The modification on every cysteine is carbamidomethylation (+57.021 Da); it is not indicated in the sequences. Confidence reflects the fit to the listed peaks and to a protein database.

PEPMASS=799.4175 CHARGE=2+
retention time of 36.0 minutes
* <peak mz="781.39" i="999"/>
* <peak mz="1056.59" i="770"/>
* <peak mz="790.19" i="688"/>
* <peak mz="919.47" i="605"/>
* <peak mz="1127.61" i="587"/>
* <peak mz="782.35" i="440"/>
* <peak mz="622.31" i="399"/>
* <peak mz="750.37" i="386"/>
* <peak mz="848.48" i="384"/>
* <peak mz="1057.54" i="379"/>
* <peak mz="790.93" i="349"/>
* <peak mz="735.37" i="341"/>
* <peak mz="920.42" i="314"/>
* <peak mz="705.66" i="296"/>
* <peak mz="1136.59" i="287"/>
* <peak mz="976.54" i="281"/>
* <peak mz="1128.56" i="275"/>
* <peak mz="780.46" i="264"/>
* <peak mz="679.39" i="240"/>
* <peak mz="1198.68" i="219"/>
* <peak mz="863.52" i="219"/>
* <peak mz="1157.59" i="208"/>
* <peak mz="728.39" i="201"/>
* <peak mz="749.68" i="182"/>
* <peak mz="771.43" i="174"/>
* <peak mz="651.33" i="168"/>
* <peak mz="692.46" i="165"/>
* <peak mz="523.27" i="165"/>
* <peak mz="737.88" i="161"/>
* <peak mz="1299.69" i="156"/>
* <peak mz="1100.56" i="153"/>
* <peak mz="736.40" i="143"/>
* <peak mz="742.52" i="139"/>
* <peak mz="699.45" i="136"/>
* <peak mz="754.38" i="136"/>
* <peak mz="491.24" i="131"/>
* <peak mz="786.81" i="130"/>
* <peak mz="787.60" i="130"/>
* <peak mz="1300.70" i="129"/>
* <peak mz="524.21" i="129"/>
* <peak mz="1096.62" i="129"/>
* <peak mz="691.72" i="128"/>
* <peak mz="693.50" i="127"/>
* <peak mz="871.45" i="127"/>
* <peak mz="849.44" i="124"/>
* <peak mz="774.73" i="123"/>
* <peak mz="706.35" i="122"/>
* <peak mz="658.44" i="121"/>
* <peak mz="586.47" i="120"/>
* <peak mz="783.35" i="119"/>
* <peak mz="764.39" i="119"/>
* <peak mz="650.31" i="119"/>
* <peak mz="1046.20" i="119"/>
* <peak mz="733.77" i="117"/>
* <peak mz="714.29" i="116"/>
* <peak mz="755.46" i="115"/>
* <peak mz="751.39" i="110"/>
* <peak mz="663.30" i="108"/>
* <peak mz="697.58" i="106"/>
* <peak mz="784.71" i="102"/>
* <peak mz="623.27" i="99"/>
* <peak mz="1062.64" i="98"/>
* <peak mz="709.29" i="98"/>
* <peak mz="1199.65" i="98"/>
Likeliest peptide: VAQTAAHALIMCVGR
Assignment confidence: confident
Modifications: only the fixed ones
Precursor error: -1.5 ppm
Share of listed intensity explained: 49%
From protein: Uncharacterized protein (CHLRE_07g312750v5, A8I5Y2)
Location: 82-96
Organism: Chlamydomonas reinhardtii
Measured neutral mass: 1596.820 Da
Explained peaks:
1056.59,y9+
790.19,precursor-H2O++
919.47,y8+
1127.61,y10+
622.31,y5+
750.37,b8+
848.48,y7+
1057.54,y9+ isotope
735.37,y6+
920.42,y8+ isotope
976.54,b10+
1128.56,y10+ isotope
679.39,b7+
1198.68,y11+
863.52,b9+
1299.69,y12+
736.40,y6+ isotope
491.24,y4+
1300.70,y12+ isotope
849.44,y7+ isotope
751.39,b8+ isotope
623.27,y5+ isotope
1199.65,y11+ isotope

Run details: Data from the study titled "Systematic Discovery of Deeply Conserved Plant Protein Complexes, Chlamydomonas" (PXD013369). The sample material stems from Chlamydomonas reinhardtii. Conditions of this sample: run type: fraction series; material: whole cells; fraction: 50. Digestion was done with trypsin. Note that fragmentation was by CID. Low-resolution MS/MS; allow 0.5 m/z on fragment masses.